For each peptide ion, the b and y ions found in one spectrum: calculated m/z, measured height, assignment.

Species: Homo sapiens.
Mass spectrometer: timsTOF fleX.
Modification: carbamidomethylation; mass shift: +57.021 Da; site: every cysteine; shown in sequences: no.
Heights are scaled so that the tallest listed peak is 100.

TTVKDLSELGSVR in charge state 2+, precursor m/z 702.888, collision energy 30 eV
361.219[91] y3, 418.241[100] y4, 658.377[85] b6, 660.367[81] y6, 745.409[66] b7, 747.400[78] y7, 860.484[50] y8, 975.511[87] y9, 987.536[65] b9, 1103.605[49] y10

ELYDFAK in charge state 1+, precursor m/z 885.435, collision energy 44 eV
365.218[100] y3, 480.245[99] y4, 521.224[13] b4, 668.293[48] b5, 739.330[51] b6, 756.393[10] y6

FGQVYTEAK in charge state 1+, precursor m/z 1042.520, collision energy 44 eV
347.193[100] y3, 448.240[80] y4, 595.287[79] b5, 611.304[60] y5, 696.335[75] b6, 710.372[89] y6, 825.378[99] b7, 838.430[93] y7, 896.415[71] b8

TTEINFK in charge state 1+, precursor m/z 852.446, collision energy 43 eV
332.145[14] b3, 408.224[91] y3, 445.229[29] b4, 521.308[79] y4, 559.272[44] b5, 650.351[100] y5, 706.341[14] b6

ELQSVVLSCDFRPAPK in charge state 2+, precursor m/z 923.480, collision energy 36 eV
315.203[89] y3, 656.361[72] b6, 715.425[79] y6, 769.445[39] b7, 1077.515[100] y9, 1190.599[79] y10, 1289.667[71] y11, 1602.794[52] b14, 1603.826[15] y14

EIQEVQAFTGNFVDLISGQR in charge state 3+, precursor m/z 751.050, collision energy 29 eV
337.203[39] y6(2+), 360.199[29] y3, 371.193[16] b3, 447.231[69] y4, 500.235[38] b4, 560.315[30] y5, 599.304[40] b5, 603.317[40] y11(2+), 653.841[38] y12(2+), 673.399[100] y6
727.362[17] b6, 727.375[60] y13(2+), 788.426[27] y7, 798.399[29] b7, 887.495[16] y8, 945.468[36] b8, 1034.563[12] y9, 1046.515[15] b9, 1205.627[22] y11, 1217.580[19] b11
1578.743[21] b14

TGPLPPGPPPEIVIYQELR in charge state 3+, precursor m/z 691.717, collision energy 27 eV
369.213[42] b4, 411.229[23] y6(2+), 417.246[23] y3, 460.764[16] y7(2+), 466.266[36] b5, 545.304[33] y4, 563.319[30] b6, 620.340[21] b7, 708.367[100] y5, 717.393[32] b8
727.406[25] y12(2+), 755.917[27] y13(2+), 804.443[38] y14(2+), 814.446[4] b9, 821.452[43] y6, 852.970[26] y15(2+), 920.520[8] y7, 1033.604[16] y8, 1040.541[27] b11, 1153.625[25] b12
1252.694[13] b13, 1259.699[14] y10

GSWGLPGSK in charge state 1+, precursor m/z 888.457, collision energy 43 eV
388.162[100] b4, 388.219[48] y4, 501.246[70] b5, 501.303[85] y5, 598.298[14] b6, 744.404[81] y7

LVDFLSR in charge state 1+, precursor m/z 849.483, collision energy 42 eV
262.151[80] y2, 375.235[100] y3, 475.255[22] b4, 522.303[98] y4, 637.330[79] y5, 675.371[44] b6

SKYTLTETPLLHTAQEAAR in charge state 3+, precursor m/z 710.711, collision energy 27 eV
317.193[19] y3, 379.198[14] b3, 442.223[40] y8(2+), 480.245[21] b4, 498.765[14] y9(2+), 593.329[30] b5, 624.348[25] b11(2+), 645.331[41] y6, 654.357[58] y12(2+), 692.877[25] b12(2+)
718.878[36] y13(2+), 743.401[20] b13(2+), 746.379[25] y7, 769.402[100] y14(2+), 823.420[5] b7, 876.468[25] y16(2+), 883.438[23] y8, 907.470[24] b16(2+), 958.000[46] y17(2+), 1206.659[25] y11